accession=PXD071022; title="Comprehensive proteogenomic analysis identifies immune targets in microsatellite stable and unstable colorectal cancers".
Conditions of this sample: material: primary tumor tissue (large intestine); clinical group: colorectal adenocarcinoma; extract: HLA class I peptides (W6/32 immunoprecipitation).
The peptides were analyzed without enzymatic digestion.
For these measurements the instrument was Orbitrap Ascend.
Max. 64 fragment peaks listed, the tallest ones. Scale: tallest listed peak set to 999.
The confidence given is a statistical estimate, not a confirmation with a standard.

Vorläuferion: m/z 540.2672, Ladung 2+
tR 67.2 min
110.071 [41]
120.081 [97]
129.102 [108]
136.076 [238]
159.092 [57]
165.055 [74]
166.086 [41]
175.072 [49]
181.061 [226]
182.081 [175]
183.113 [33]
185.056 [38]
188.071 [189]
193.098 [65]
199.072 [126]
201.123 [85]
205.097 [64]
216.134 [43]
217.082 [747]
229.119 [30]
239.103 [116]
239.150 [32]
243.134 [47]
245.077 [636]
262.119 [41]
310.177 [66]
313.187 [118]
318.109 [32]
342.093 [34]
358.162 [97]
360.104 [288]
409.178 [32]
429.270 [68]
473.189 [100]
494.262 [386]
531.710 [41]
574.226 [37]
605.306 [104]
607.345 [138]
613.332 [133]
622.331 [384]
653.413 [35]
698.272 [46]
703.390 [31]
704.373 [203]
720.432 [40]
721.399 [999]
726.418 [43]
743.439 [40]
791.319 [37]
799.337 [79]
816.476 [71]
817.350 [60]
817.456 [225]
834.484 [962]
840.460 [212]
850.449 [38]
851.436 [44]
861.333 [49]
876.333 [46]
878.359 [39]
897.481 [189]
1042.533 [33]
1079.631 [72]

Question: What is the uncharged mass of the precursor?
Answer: Using (m/z − 1.00728) × 2, the mass is 1078.520 Da.

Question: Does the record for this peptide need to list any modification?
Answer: Modifications to report: none.

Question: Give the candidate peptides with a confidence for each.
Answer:
1) DEDLLPSKY (prob. 99%)

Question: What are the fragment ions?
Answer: 136.08 [immonium Y] | 182.08 [y1] | 217.08 [a2] | 245.08 [b2] | 310.18 [y2] | 313.19 [int PSK] | 342.09 [b3-H2O] | 360.10 [b3] | 473.19 [b4] | 494.26 [y4] | 607.35 [y5] | 720.43 [y6]
Apparently also in the isolation window: DEIVRINGY, charge 2, m/z 539.78; its peaks: 239.10 [y2] | 358.16 [b3] | 613.33 [b5] | 622.33 [y5] | 721.40 [y6] | 726.42 [b6] | 834.48 [y7] | 840.46 [b7] | 897.48 [b8]